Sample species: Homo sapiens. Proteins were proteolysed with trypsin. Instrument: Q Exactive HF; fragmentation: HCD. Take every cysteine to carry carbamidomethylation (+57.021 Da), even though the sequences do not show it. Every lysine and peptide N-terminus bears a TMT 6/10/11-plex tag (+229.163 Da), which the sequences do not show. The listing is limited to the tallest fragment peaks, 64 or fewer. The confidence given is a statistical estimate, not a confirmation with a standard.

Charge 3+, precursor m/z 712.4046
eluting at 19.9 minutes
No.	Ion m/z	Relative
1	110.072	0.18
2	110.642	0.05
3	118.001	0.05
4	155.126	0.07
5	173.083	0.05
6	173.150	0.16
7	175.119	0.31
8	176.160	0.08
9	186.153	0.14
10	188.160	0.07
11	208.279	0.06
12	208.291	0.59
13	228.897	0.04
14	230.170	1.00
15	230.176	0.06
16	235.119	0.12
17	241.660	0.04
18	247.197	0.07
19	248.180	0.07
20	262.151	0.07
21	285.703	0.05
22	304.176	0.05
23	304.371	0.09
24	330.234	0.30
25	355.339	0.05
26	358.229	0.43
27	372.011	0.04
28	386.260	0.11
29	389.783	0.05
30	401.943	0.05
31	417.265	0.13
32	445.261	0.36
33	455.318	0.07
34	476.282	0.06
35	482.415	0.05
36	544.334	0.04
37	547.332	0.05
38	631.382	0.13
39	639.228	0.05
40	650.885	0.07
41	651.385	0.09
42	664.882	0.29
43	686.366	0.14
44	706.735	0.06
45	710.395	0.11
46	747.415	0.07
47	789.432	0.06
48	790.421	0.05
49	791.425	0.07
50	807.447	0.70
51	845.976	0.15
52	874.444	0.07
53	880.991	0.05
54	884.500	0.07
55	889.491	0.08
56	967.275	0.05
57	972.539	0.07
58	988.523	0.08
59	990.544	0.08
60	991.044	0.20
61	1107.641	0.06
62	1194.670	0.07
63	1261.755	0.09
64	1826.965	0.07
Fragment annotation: 175.119 = y1 | 262.151 = y2 | 476.282 = y4 | 710.395 = y6 | 807.447 = y7 | 1261.755 = y9 | 631.382 = y9++ | 845.976 = y14++ | 889.491 = y15++ | 358.229 = b1 | 445.261 = b2 | 686.366 = b5 | 874.444 = b7 | 664.882 = b9++ | 880.991 = b13++ | 789.432 = y7-H2O | 790.421 = y7-NH3 | 972.539 = b15-NH3++ | 330.234 = a1 | 417.265 = a2 | 706.735 = prec-NH3+++ | 235.119 = internal-PH | 455.318 = internal-PK | 110.072 = immonium H | 230.170 = intact tag
Best hit: QSPGSTSPKPPHTLSR
Confidence: 99%
Modified residues: only the fixed ones
Formula: C87[13C]8H157N25[15N]2O28
Theoretical neutral mass: 2134.1900 Da
Bond coverage: 10 of 15
From protein: Ribosomal RNA-processing protein 8 (RRP8, O43159)
Protein positions: 170-185
Measured neutral mass: 2134.192 Da
Residues whose order the peaks leave open: P3-S5, T6-S7, P8-K9, P11-H12